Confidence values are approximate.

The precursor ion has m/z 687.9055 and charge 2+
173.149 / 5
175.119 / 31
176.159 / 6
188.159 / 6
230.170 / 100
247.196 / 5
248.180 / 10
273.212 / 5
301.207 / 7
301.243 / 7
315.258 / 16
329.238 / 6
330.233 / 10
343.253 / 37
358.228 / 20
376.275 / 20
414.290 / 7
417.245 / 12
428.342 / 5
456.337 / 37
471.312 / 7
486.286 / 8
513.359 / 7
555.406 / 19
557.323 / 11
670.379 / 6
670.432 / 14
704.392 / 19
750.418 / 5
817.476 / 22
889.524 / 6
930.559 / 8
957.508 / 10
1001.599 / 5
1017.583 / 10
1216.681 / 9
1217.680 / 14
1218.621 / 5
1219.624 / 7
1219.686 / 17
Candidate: [TMT6plex]-QQAFLIAAQR
Match confidence: confident
Mods: a TMT 6/10/11-plex tag on the N-terminus; Chemical formula: C59[13C]4H104N17[15N]O16; Precursor error: -1.3 ppm; Intensity explained: 44%; Bond coverage: 8 of 9; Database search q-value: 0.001; Protein match: Protein tramtrack, beta isoform (ttk, P17789)
Peak annotations:
173.149 / 5 "unknown"
175.119 / 31 "y1"
176.159 / 6 "unknown"
188.159 / 6 "unknown"
230.170 / 100 "tag ion"
247.196 / 5 "unknown"
248.180 / 10 "unknown"
273.212 / 5 "unknown"
301.207 / 7 "unknown"
301.243 / 7 "unknown"
315.258 / 16 "unknown"
329.238 / 6 "unknown"
330.233 / 10 "a1"
343.253 / 37 "unknown"
358.228 / 20 "b1"
376.275 / 20 "unknown"
414.290 / 7 "unknown"
417.245 / 12 "unknown"
428.342 / 5 "unknown"
456.337 / 37 "unknown"
471.312 / 7 "unknown"
486.286 / 8 "b2"
513.359 / 7 "unknown"
555.406 / 19 "unknown"
557.323 / 11 "b3"
670.379 / 6 "unknown"
670.432 / 14 "unknown"
704.392 / 19 "b4"
750.418 / 5 "unknown"
817.476 / 22 "b5"
889.524 / 6 "y8"
930.559 / 8 "b6"
957.508 / 10 "unknown"
1001.599 / 5 "b7"
1017.583 / 10 "y9"
1216.681 / 9 "unknown"
1217.680 / 14 "unknown"
1218.621 / 5 "unknown"
1219.624 / 7 "unknown"
1219.686 / 17 "unknown"

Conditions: Derived from Drosophila melanogaster. Experimental condition: run type: fraction series; strain: w1118; material: thorax (skeletal muscle), male; mixed conditions: age 1 week and 8 weeks; fraction: 1. The protease used was trypsin. The fragmentation method was HCD, and the measurements were made on Orbitrap Fusion.